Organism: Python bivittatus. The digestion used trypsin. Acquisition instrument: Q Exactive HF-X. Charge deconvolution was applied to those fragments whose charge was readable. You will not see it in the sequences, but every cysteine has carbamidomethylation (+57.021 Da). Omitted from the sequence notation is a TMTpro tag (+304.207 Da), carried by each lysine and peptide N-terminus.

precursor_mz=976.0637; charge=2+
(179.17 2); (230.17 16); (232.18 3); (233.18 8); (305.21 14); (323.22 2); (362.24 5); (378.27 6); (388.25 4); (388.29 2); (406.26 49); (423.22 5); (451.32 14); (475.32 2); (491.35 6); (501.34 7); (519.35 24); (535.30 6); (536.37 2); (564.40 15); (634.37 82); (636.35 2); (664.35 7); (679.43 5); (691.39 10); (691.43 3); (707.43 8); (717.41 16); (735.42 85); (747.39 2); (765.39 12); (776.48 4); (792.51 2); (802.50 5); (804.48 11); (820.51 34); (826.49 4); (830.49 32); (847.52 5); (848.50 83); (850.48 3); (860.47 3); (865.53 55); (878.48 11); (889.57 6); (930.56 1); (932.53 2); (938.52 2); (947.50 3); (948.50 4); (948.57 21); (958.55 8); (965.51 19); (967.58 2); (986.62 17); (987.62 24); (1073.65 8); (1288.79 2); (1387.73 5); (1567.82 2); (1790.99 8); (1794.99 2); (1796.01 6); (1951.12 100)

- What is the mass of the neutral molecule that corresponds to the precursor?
  Neutral mass: 1950.113 Da; formula: (m/z − 1.00728) × 2.

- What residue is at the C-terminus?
  K, that is, lysine.

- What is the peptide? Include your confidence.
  {"TEETLSPPLDIK": 0.99}

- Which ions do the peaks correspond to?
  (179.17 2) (?); (230.17 16) (?); (232.18 3) (?); (233.18 8) (?); (305.21 14) (cleaved tag); (323.22 2) (?); (362.24 5) (?); (378.27 6) (a1+); (388.25 4) (?); (388.29 2) (?); (406.26 49) (b1+); (423.22 5) (PPLD internal); (451.32 14) (y1+); (475.32 2) (?); (491.35 6) (?); (501.34 7) (?); (519.35 24) (?); (535.30 6) (b2+); (536.37 2) (?); (564.40 15) (y2+); (634.37 82) (?); (636.35 2) (a3+); (664.35 7) (b3+); (679.43 5) (y3+); (691.39 10) (?); (691.43 3) (?); (707.43 8) (?); (717.41 16) (?); (735.42 85) (?); (747.39 2) (b4-H2O+); (765.39 12) (b4+); (776.48 4) (?); (792.51 2) (y4+); (802.50 5) (?); (804.48 11) (?); (820.51 34) (?); (826.49 4) (?); (830.49 32) (?); (847.52 5) (?); (848.50 83) (?); (850.48 3) (a5+); (860.47 3) (b5-H2O+); (865.53 55) (?); (878.48 11) (b5+); (889.57 6) (y5+); (930.56 1) (?); (932.53 2) (?); (938.52 2) (?); (947.50 3) (b6-H2O+); (948.50 4) (?); (948.57 21) (?); (958.55 8) (?); (965.51 19) (b6+); (967.58 2) (?); (986.62 17) (y6+); (987.62 24) (?); (1073.65 8) (y7+); (1288.79 2) (?); (1387.73 5) (b10+); (1567.82 2) (?); (1790.99 8) (?); (1794.99 2) (?); (1796.01 6) (?); (1951.12 100) (parent+)

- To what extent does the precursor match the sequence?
  Error -2.2 ppm vs. calculated m/z 976.0658.

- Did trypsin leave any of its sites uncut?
  None present.